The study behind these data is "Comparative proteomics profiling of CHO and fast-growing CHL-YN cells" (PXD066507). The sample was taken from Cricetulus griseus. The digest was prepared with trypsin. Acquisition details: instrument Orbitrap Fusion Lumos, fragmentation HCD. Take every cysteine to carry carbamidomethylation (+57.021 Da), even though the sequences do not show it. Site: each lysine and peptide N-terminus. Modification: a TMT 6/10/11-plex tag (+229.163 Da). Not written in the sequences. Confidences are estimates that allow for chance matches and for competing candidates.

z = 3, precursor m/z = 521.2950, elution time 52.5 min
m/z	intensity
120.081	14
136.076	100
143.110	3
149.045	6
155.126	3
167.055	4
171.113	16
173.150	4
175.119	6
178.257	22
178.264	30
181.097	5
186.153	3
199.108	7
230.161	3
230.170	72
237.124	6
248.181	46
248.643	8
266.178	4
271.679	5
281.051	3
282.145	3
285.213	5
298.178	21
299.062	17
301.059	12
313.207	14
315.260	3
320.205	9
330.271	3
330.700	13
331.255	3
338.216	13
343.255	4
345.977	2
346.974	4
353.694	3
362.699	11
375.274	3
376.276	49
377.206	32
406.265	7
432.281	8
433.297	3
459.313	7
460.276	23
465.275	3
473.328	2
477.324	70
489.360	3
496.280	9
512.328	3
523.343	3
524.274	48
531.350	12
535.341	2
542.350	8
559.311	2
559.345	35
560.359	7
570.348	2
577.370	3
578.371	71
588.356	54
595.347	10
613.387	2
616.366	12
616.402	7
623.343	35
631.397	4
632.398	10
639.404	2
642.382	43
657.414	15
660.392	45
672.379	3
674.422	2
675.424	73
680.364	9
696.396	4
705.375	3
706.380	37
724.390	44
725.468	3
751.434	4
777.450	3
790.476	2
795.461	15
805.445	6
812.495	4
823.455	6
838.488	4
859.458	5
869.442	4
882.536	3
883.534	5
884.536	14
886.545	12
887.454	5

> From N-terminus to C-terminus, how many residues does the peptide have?
Number of residues: 9.

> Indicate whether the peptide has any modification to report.
Affirmative: oxidation on M1.

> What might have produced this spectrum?
M[+15.9949]FVTYPTTK (prob. 99%)

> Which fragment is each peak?
376.276 y1, 477.324 y2, 578.371 y3, 675.424 y4, 338.216 y4++, 838.488 y5, 377.206 b1, 524.274 b2, 623.343 b3, 724.390 b4, 887.454 b5, 459.313 y2-H2O, 230.161 y2-H2O++, 560.359 y3-H2O, 657.414 y4-H2O, 460.276 b2-CH4SO, 559.345 b3-CH4SO, 660.392 b4-CH4SO, 706.380 b4-H2O, 823.455 b5-CH4SO, 869.442 b5-H2O, 496.280 a2, 595.347 a3, 696.396 a4, 859.458 a5, 171.113 int. PT-CO, 181.097 int. PT-H2O, 199.108 int. PT, 120.081 imm(F), 136.076 imm(Y), 230.170 cleaved tag